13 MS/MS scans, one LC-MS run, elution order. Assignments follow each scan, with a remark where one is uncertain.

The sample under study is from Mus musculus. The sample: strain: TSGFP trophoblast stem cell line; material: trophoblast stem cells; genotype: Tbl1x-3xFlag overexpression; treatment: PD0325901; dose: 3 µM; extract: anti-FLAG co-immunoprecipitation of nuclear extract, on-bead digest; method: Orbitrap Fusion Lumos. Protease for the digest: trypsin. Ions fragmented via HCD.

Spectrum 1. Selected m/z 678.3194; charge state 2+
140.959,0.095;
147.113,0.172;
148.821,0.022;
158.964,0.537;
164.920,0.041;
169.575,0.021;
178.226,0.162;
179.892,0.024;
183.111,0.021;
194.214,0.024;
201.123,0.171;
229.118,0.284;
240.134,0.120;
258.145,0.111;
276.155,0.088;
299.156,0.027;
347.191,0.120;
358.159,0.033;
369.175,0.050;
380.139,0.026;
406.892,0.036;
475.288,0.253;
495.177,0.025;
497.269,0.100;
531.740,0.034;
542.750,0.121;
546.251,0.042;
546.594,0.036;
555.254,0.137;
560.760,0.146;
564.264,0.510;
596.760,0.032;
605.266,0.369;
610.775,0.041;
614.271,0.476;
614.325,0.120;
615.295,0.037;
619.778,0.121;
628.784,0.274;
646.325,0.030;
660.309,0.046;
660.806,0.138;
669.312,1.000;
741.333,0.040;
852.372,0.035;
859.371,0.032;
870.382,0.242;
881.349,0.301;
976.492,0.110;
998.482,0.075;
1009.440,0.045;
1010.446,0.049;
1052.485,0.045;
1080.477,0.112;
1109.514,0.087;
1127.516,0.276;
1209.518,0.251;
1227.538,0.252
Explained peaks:
| m/z | ion |
|---|---|
| 669.312 | precursor-H2O^2 |
| 564.264 | y9^2 |
| 605.266 | b10^2 |
| 881.349 | b7 |
| 229.118 | b2 |
| 1127.516 | y9 |
| 628.784 | y10^2 |
| 475.288 | y4 |
| 1209.518 | b10 |
| 870.382 | y7 |
| 147.113 | y1 |
| 201.123 | a2 |
| 555.254 | y9-H2O^2 |
| 619.778 | y10-H2O^2 |
| 347.191 | y3 |
| 1080.477 | b9 |
| 258.145 | y2-H2O |
| 276.155 | y2 |
| 1109.514 | y9-H2O |
| 998.482 | y8 |
| 1010.446 | b8 isotope |
| 1052.485 | a9 |
| 1009.440 | b8 |
| 741.333 | y6 |
| 615.295 | b5 |
| 852.372 | y7-H2O |
| 531.740 | b9-H2O^2 |
| 358.159 | b3 |
| 596.760 | b10-NH3^2 |
Proposed peptide: VEEKEEDKAEK plus a sodium ion in place of a proton (+21.982 Da), site not determined (prob. 90%)
From protein: Nuclear receptor corepressor 1 (Ncor1, Q60974)

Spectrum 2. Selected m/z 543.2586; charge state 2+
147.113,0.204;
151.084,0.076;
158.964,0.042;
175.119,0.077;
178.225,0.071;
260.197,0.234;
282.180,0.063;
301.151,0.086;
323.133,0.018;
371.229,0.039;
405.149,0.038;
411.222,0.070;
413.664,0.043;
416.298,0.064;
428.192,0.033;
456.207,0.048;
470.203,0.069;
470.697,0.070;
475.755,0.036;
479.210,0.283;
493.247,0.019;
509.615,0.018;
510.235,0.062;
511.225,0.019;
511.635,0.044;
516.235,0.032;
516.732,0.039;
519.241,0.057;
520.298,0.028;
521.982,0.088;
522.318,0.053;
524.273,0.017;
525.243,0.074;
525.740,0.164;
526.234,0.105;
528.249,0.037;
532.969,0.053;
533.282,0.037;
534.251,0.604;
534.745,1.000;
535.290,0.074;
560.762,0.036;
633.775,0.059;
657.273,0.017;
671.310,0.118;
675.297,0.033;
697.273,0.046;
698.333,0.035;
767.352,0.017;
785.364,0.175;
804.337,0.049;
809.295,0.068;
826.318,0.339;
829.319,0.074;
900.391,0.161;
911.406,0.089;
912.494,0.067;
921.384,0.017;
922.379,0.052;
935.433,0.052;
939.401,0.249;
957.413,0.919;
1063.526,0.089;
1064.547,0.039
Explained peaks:
| m/z | ion |
|---|---|
| 534.745 | precursor-NH3^2 |
| 957.413 | y9 |
| 534.251 | precursor-H2O^2 |
| 826.318 | b8 |
| 479.210 | y9^2 |
| 939.401 | b9 |
| 260.197 | y2 |
| 147.113 | y1 |
| 785.364 | y7 |
| 900.391 | y8 |
| 911.406 | a9 |
| 301.151 | b3 |
| 470.697 | y9-NH3^2 |
| 411.222 | y3 |
| 470.203 | b9^2 |
| 809.295 | b8-NH3 |
| 922.379 | b9-NH3 |
| 413.664 | b8^2 |
| 405.149 | b8-NH3^2 |
| 698.333 | y6 |
| 675.297 | b7 |
| 921.384 | b9-H2O |
| 767.352 | y7-H2O |
Proposed peptide: KGDSSAEELK, carrying a sodium ion in place of a proton (+21.982 Da) at an undetermined site (prob. 90%)
From protein: Large ribosomal subunit protein eL13 (Rpl13, P47963)

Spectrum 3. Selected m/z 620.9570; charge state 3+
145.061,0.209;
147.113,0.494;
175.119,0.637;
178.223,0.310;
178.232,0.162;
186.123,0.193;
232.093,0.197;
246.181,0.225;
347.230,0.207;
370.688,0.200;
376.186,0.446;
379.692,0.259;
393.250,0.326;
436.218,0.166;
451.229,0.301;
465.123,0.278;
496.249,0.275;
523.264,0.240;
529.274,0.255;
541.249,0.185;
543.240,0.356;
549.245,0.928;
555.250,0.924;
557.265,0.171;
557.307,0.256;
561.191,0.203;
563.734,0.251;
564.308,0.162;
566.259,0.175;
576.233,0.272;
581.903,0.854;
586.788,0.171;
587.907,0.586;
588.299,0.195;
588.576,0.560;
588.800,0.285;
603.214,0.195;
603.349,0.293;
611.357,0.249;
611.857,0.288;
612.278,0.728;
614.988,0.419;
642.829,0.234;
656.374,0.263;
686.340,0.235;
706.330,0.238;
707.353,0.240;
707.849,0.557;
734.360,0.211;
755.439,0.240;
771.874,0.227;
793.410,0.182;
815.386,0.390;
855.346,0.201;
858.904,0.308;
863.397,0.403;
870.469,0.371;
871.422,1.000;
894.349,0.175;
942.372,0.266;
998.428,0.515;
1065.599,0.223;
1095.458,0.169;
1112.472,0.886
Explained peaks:
| m/z | ion |
|---|---|
| 871.422 | y8 |
| 175.119 | y1 |
| 815.386 | y15^2 |
| 858.904 | y16^2 |
| 529.274 | y4 |
| 707.353 | y13^2 |
| 706.330 | b15-H2O^2 |
| 642.829 | y12^2 |
| 771.874 | y14^2 |
| 145.061 | b2 |
| 232.093 | b3 |
| 436.218 | y8^2 |
Proposed peptide: SGSSQ(+0.98)ELDGKPSASPQER (prob. 85%)
Mods: deamidation on Q5
From protein: Serine/arginine repetitive matrix protein 2 (Srrm2, Q8BTI8)

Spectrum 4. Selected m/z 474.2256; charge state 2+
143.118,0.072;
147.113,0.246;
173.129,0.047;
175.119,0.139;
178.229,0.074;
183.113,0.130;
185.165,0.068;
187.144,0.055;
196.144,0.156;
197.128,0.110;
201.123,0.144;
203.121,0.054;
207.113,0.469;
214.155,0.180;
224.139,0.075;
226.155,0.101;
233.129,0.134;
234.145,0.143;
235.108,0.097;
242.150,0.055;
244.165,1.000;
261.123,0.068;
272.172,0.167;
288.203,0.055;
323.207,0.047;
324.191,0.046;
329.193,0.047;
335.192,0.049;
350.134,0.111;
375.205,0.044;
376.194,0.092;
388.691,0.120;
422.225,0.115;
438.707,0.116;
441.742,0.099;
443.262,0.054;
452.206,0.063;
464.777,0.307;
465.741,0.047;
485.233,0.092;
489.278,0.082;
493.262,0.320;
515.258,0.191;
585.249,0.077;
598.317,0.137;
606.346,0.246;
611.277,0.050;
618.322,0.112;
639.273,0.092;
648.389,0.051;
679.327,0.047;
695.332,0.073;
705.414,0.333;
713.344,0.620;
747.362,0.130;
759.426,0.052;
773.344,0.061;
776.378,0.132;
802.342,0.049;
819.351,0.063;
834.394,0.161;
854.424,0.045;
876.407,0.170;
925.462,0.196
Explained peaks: no assignments
Proposed peptide: no peptide assigned

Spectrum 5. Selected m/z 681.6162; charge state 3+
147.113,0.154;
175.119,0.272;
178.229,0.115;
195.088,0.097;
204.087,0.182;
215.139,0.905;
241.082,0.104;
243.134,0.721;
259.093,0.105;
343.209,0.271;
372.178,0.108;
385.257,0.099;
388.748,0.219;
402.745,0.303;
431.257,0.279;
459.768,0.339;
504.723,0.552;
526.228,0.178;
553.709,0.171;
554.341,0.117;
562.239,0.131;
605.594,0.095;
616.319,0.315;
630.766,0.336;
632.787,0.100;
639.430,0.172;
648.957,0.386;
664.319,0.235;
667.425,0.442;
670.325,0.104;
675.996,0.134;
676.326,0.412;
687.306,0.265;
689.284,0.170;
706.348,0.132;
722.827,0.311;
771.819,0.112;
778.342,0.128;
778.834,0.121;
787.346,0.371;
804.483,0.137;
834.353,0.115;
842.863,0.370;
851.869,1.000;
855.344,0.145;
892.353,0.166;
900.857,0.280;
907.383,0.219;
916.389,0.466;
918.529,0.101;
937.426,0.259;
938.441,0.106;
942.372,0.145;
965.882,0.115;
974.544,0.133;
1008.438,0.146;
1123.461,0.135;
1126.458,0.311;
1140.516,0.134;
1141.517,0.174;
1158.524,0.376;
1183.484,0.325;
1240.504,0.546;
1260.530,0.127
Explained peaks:
| m/z | ion |
|---|---|
| 851.869 | y14-H3PO4^2 |
| 215.139 | a2 |
| 243.134 | b2 |
| 504.723 | y8-H3PO4^2 |
| 916.389 | y15-H3PO4^2 |
| 648.957 | precursor-H3PO4^3 |
| 787.346 | y13-H3PO4^2 |
| 630.766 | y10-H3PO4^2 |
| 722.827 | y12-H3PO4^2 |
| 900.857 | y14^2 |
| 687.306 | y11-H3PO4^2 |
| 937.426 | b8 |
| 553.709 | y8^2 |
| 147.113 | y1 |
| 1008.438 | y8-H3PO4 |
| 1123.461 | y9-H3PO4 |
| 562.239 | y9-H3PO4^2 |
| 1260.530 | y10-H3PO4 |
| 771.819 | y12^2 |
| 372.178 | b3 |
| 259.093 | int(EE) |
| 241.082 | int(EE-H2O) |
Proposed peptide: LEEEALHDYREDS(+79.97)NDK (prob. 90%)
Mods: phosphorylation on S13
From protein: Ankyrin repeat domain-containing protein 11 (Ankrd11, E9Q4F7)

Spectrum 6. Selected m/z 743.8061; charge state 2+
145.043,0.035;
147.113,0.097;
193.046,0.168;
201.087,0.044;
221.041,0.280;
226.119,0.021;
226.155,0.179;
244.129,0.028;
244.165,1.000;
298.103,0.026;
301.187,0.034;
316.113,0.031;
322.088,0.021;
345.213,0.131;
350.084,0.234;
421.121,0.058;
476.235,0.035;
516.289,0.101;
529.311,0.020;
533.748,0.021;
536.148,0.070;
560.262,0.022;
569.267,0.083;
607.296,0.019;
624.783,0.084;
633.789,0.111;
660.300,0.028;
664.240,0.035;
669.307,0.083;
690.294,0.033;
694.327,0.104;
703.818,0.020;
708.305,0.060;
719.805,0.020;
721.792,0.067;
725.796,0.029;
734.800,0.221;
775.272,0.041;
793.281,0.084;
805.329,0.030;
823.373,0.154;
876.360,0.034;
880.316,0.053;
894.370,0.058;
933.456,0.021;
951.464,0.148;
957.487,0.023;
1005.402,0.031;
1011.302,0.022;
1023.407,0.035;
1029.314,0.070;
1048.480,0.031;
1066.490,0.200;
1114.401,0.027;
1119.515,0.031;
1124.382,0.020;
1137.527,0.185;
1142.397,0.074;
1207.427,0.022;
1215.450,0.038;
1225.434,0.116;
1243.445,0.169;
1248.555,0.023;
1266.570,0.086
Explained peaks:
| m/z | ion |
|---|---|
| 244.165 | y2 |
| 221.041 | b2 |
| 350.084 | b3 |
| 734.800 | precursor-H2O^2 |
| 1066.490 | y9 |
| 1137.527 | y10 |
| 226.155 | y2-H2O |
| 1243.445 | b11 |
| 193.046 | a2 |
| 823.373 | y7 |
| 951.464 | y8 |
| 345.213 | y3 |
| 1225.434 | b11-H2O |
| 633.789 | y11^2 |
| 694.327 | y6 |
| 147.113 | y1 |
| 1266.570 | y11 |
| 624.783 | y11-H2O^2 |
| 793.281 | b7 |
| 569.267 | y10^2 |
| 669.307 | y12^2 |
| 1142.397 | b10 |
| 536.148 | b5 |
| 1029.314 | b9 |
| 421.121 | b4 |
| 880.316 | b8 |
| 201.087 | int(AE) |
| 775.272 | b7-H2O |
| 1215.450 | a11 |
| 476.235 | y8^2 |
| 664.240 | b6 |
| 316.113 | int(EAD) |
| 1048.480 | y9-H2O |
| 1119.515 | y10-H2O |
| 244.129 | int(DK) |
| 660.300 | y12-H2O^2 |
| 1114.401 | a10 |
| 298.103 | int(EAD-H2O) |
| 1248.555 | y11-H2O |
| 1011.302 | b9-H2O |
| 560.262 | y10-H2O^2 |
| 933.456 | y8-H2O |
| 533.748 | y9^2 |
| 322.088 | a3 |
| 1124.382 | b10-H2O |
| 607.296 | y5 |
Proposed peptide: C(+45.99)AEADKESC(+45.99)LTPK (prob. 99%)
Mods: methylthio (MMTS) blocking on C1 and methylthio (MMTS) blocking on C9
From protein: Albumin (Alb, P07724)

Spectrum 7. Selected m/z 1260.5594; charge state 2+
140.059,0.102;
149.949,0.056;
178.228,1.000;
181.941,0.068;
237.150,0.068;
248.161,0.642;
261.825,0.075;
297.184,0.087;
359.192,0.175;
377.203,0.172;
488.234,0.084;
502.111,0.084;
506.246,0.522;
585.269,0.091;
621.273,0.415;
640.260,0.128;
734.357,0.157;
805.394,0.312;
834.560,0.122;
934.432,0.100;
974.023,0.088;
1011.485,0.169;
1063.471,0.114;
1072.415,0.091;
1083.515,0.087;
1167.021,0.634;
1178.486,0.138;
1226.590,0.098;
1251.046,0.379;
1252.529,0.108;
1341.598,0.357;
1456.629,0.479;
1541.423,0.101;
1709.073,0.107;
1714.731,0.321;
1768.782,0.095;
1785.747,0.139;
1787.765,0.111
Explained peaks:
| m/z | ion |
|---|---|
| 248.161 | y2 |
| 1167.021 | y21^2 |
| 506.246 | y4 |
| 1456.629 | b14 |
| 621.273 | y5 |
| 1251.046 | precursor-H2O^2 |
| 1341.598 | b13 |
| 1714.731 | b16 |
| 805.394 | y7 |
| 359.192 | y3-H2O |
| 377.203 | y3 |
| 1011.485 | b10 |
| 734.357 | y6 |
| 1785.747 | b17 |
| 1063.471 | y9 |
| 934.432 | y8 |
| 1226.590 | b12 |
| 585.269 | b6 |
| 488.234 | y4-H2O |
Proposed peptide: AN(+0.98)GNARPETVTNDDEEALDEETK with an M+1 precursor (prob. 90%)
Mods: deamidation on N2
From protein: RNA-binding protein 25 (Rbm25, B2RY56)

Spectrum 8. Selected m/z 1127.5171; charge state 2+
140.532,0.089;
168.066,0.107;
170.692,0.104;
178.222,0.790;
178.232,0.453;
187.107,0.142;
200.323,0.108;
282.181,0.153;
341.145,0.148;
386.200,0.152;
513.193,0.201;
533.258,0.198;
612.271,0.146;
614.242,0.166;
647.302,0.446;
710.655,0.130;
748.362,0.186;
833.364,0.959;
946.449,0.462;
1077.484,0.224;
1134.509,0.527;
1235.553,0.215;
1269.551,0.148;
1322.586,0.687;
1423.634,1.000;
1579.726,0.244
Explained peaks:
| m/z | ion |
|---|---|
| 1423.634 | y13 |
| 833.364 | y7 |
| 1322.586 | y12 |
| 1134.509 | y10 |
| 946.449 | y8 |
| 647.302 | y5 |
| 1579.726 | y15 |
| 1077.484 | y9 |
| 1235.553 | y11 |
| 533.258 | y4 |
| 282.181 | b3-H2O |
| 386.200 | y3-H2O |
| 187.107 | b2 |
Proposed peptide: VSIDGSDGVTSTGMIGENEQEK with an M+1 precursor (prob. 99%)
Mods: none
From protein: Zinc finger protein 143 (Znf143, O70230)

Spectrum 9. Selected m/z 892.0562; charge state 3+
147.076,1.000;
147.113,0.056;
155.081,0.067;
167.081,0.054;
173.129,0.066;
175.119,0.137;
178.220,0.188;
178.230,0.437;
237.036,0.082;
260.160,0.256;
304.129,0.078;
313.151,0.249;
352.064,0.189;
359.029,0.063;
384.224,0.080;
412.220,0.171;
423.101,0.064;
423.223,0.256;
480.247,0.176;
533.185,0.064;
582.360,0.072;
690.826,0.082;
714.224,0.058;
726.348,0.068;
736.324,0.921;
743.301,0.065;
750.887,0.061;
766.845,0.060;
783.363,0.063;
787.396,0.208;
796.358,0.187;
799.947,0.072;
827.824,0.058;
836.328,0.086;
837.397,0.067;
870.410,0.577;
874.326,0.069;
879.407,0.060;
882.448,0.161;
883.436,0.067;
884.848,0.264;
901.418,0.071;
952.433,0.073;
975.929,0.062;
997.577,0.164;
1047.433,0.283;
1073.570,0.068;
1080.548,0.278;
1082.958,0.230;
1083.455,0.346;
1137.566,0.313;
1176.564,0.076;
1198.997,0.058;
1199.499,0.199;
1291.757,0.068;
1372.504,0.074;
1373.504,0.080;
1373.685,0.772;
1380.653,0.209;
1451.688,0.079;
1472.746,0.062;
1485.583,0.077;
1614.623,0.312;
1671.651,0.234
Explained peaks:
| m/z | ion |
|---|---|
| 147.076 | y1 |
| 1083.455 | b21^2 isotope |
| 1614.623 | b15 |
| 1047.433 | b20^2 |
| 884.848 | b17^2 |
| 423.223 | int(PPLD) |
| 260.160 | y2 |
| 1671.651 | b16 |
| 1082.958 | b21^2 |
| 352.064 | b3 |
| 836.328 | b16^2 |
| 237.036 | b2 |
| 1373.504 | b13 isotope |
| 1485.583 | b14 |
| 1372.504 | b13 |
| 743.301 | b14^2 |
| 423.101 | b4 |
| 1198.997 | b23-H2O^2 |
| 714.224 | b7 |
Proposed peptide: C(+45.99)SDAAGYPHATHDLEGPPLDAYSIQ (prob. 98%)
Mods: methylthio (MMTS) blocking on C1
From protein: Poly(rC)-binding protein 1 (Pcbp1, P60335)

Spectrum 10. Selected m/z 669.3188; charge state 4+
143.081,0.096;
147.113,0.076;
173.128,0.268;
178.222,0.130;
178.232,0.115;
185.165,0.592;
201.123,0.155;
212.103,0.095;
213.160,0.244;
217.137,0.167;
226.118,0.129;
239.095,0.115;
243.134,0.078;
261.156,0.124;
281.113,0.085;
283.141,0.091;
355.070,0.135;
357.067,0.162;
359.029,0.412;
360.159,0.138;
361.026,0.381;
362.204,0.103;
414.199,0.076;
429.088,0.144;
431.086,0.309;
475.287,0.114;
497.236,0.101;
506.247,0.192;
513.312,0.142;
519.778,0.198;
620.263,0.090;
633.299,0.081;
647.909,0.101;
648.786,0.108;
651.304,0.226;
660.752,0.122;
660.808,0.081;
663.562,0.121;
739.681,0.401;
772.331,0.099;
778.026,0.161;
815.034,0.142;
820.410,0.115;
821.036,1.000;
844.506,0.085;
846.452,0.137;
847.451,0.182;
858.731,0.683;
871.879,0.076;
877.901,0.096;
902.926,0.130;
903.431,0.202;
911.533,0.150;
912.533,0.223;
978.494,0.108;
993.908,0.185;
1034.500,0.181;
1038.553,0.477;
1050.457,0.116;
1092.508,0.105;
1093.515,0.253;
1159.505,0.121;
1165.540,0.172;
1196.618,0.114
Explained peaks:
| m/z | ion |
|---|---|
| 821.036 | y20^3 |
| 858.731 | y21^3 |
| 185.165 | a2 |
| 739.681 | y18^3 |
| 213.160 | b2 |
| 1034.500 | y9 |
| 1165.540 | y10 |
| 778.026 | y19^3 |
| 261.156 | y2 |
| 820.410 | y7 |
| 475.287 | y4 |
| 362.204 | y3 |
| 877.901 | b14^2 |
| 147.113 | y1 |
Proposed peptide: VLEDIREEMQQHMDVTEDLTNK with an M+1 precursor (prob. 99%)
Mods: none
From protein: Bromodomain PHD finger transcription factor (Bptf, A2A654)

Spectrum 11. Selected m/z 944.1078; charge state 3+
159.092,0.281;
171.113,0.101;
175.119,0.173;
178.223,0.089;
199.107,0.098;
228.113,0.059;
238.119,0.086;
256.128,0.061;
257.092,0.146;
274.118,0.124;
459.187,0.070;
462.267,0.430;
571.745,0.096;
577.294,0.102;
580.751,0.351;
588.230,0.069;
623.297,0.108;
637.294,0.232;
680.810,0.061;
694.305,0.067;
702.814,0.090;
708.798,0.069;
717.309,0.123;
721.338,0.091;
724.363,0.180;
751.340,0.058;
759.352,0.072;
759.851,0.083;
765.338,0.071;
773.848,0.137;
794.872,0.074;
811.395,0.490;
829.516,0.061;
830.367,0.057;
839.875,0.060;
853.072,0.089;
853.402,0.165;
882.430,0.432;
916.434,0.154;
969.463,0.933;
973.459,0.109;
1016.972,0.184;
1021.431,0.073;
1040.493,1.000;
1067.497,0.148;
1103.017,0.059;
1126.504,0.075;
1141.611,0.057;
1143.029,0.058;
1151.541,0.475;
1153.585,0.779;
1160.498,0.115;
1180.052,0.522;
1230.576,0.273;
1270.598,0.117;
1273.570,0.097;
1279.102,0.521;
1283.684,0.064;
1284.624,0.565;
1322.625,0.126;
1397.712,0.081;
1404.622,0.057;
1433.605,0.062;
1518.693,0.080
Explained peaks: no assignments
Proposed peptide: not identified

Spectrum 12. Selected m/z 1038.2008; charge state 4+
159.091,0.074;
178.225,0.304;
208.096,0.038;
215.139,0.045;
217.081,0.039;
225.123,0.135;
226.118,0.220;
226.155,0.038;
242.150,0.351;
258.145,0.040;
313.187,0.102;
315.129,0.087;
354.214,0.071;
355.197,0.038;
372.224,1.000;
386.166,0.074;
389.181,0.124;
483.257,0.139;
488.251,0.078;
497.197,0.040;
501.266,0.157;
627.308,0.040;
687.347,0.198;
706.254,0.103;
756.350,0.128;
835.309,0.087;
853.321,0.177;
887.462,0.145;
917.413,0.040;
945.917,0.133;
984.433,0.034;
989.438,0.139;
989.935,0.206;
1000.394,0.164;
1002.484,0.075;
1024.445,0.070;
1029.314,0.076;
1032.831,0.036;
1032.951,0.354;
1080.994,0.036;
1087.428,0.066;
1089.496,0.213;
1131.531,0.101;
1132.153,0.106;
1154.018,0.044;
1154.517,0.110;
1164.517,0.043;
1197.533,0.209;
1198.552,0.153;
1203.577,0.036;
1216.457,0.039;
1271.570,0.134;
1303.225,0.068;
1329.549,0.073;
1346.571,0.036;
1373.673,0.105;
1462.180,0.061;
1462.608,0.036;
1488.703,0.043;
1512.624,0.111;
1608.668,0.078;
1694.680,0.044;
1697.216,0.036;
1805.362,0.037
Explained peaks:
| m/z | ion |
|---|---|
| 372.224 | y3 |
| 1032.951 | y18^2 |
| 242.150 | b2 |
| 226.118 | int(PQ) |
| 1089.496 | y19^2 |
| 1197.533 | y21^2 |
| 989.935 | y17^2 isotope |
| 687.347 | y5 |
| 501.266 | y4 |
| 887.462 | y7 |
| 483.257 | y4-H2O |
| 989.438 | y17^2 |
| 225.123 | b2-NH3 |
| 945.917 | y16^2 |
| 756.350 | b7 |
| 1154.517 | y20^2 isotope |
| 1373.673 | y11 |
| 706.254 | int(PKDEC(+45.99)S) |
| 313.187 | b3 |
| 1131.531 | y9 |
| 315.129 | int(AEN) |
| 1608.668 | b14 |
| 1002.484 | y8 |
| 386.166 | int(AENA) |
| 159.091 | Imm-W |
| 354.214 | y3-H2O |
| 1024.445 | y18-NH3^2 |
| 1303.225 | y34^3 |
| 1154.018 | y20^2 |
| 1488.703 | y12 |
| 917.413 | y15^2 |
| 258.145 | y2-NH3 |
| 627.308 | b6 |
| 217.081 | int(SE) |
| 355.197 | y3-NH3 |
| 226.155 | int(PK) |
| 1697.216 | y29^2 |
| 1462.608 | y25^2 |
Proposed peptide: IQAENAEPKDEC(+45.99)SFFSELSSGSEEDNKEDSIWEPQK with an M+1 precursor (prob. 99%)
Mods: methylthio (MMTS) blocking on C12
From protein: S1 RNA-binding domain-containing protein 1 (Srbd1, Q497V5)

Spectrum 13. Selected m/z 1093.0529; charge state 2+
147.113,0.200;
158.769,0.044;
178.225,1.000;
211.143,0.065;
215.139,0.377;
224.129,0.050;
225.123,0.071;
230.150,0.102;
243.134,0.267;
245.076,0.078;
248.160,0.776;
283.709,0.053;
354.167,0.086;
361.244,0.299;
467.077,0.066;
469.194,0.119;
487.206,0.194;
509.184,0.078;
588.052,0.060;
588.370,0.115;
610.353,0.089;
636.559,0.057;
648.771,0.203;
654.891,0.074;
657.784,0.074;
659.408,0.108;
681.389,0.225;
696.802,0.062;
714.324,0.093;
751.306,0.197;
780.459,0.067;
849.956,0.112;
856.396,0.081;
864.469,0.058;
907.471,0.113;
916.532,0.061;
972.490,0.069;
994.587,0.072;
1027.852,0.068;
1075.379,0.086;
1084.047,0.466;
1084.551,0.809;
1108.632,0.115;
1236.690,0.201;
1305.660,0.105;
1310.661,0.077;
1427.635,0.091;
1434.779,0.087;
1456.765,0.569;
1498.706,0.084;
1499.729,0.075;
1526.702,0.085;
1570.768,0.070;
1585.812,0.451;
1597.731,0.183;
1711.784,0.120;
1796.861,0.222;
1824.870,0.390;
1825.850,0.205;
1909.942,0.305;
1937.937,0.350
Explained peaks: no assignments
Proposed peptide: no peptide assigned